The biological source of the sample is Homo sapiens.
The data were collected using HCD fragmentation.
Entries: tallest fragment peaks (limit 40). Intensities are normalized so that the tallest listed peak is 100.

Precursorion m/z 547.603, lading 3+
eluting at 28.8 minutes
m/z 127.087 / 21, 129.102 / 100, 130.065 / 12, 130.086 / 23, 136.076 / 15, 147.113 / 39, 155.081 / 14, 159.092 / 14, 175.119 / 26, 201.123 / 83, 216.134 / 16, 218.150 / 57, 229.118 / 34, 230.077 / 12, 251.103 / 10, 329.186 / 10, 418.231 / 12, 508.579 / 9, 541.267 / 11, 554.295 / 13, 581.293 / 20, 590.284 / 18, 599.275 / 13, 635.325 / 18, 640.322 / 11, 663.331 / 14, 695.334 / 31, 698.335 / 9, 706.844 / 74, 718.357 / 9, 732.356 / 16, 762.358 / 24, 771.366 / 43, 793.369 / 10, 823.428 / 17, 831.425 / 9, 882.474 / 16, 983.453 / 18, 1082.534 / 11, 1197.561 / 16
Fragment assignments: 147.113 y1 | 218.150 y2 | 418.231 y4 | 581.293 y5 | 695.334 y6 | 823.428 y7 | 983.453 y8 | 1082.534 y9 | 1197.561 y10 | 599.275 y10^2 | 663.331 y11^2 | 706.844 y12^2 | 771.366 y13^2 | 229.118 b2 | 129.102 y1-H2O | 130.086 y1-NH3 | 698.335 y12-NH3^2 | 762.358 y13-H2O^2 | 201.123 a2 | 216.134 int(SK) | 136.076 imm. Y
Rank 1: VESKDVC(cam)KNYAEAK (99%)
PTMs: carbamidomethylation on C7 | Calculated monoisotopic mass: 1639.7876 Da | Observed mass: 1639.787 Da